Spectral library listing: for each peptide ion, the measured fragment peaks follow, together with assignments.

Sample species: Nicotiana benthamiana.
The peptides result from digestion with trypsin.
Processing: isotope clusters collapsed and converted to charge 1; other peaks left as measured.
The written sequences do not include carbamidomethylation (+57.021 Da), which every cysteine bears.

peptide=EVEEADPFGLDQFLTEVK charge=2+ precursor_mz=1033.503
101.071 8 Q immonium
102.055 7 a1
169.133 22
197.128 25
201.123 14 a2
211.108 7 b2-H2O
229.118 11 b2
242.150 7
245.128 6 PF internal
259.092 14 EE internal
270.145 7
298.176 7
301.187 7
316.187 40
330.130 6 EEA internal
340.150 10 b3-H2O
358.161 10 b3
417.235 7
427.146 6
445.156 7 EEAD internal
469.192 7 b4-H2O
476.272 8 y4
497.234 11
589.356 6 y5
834.398 7
854.440 7
864.483 7 y7
979.508 13 y8
1103.536 20
1149.614 23 y10
1174.610 6
1202.605 25
1239.655 8
1296.683 10 y11
1315.689 9
1393.736 100 y12
1443.745 21
1508.763 24 y13
1579.801 10 y14
2065.010 39
Estimated confidence: confident

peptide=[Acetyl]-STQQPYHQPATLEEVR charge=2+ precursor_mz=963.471
175.119 2 y1
213.087 1 b2-H2O
230.113 2 TQ internal
274.187 2 y2
323.134 2
341.145 2 b3-H2O
358.172 1 TQQ internal
359.155 2 b3
376.182 1
487.214 2 b4
526.240 2 QPYH internal
856.392 2 a7
884.388 3 b7
901.417 1
914.493 16 y8
954.465 2 precursor-H2O²⁺
1012.446 6 b8
1042.551 7 y9
1179.610 5 y10
1342.678 1 y11
1439.726 25 y12
1549.762 5 y13-H2O
1567.786 2 y13
1652.752 1 b14
1678.817 1 y14-NH3
1796.888 2 y15
1881.910 1
1889.908 2
1908.909 8
1925.932 100 precursor
Estimated confidence: confident